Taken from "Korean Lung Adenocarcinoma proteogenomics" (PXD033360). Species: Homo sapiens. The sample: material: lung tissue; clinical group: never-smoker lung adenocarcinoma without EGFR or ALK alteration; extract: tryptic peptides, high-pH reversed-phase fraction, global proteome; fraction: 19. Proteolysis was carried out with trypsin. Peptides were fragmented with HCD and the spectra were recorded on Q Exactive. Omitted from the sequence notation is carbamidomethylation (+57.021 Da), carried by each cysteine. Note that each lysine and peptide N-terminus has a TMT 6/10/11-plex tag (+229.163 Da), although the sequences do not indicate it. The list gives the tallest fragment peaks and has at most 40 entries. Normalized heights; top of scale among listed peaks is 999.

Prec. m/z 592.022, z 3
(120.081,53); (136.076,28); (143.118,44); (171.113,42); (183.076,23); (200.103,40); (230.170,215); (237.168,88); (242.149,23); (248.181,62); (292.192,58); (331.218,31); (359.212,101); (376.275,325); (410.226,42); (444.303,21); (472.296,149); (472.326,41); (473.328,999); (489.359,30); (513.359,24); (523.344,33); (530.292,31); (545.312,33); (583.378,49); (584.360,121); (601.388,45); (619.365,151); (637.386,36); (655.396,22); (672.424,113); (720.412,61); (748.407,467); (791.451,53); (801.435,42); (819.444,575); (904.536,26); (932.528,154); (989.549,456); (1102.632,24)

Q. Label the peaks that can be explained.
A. 120.081 = immonium F | 143.118 = internal LG-CO | 171.113 = internal LG | 200.103 = internal AQ | 230.170 = whole tag | 237.168 = y2++ | 242.149 = internal ALG | 331.218 = a1 | 359.212 = b1 | 376.275 = y1 | 444.303 = a2 | 472.296 = b2 | 473.328 = y2 | 583.378 = y3-H2O | 584.360 = y3-NH3 | 601.388 = y3 | 619.365 = b3 | 655.396 = y4-NH3 | 672.424 = y4 | 720.412 = a4 | 748.407 = b4 | 791.451 = a5 | 801.435 = b5-H2O | 819.444 = b5 | 904.536 = a6 | 932.528 = b6 | 989.549 = b7 | 1102.632 = b8

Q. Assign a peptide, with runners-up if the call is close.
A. ELFEALGIAQPK (confidence 99%)

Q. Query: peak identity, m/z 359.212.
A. m/z: 359.212 | Ion: b1 | Description: the first residue (E), charge 1+

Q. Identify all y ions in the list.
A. y1, y2, y3 and y4.

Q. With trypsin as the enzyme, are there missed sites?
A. No site was missed.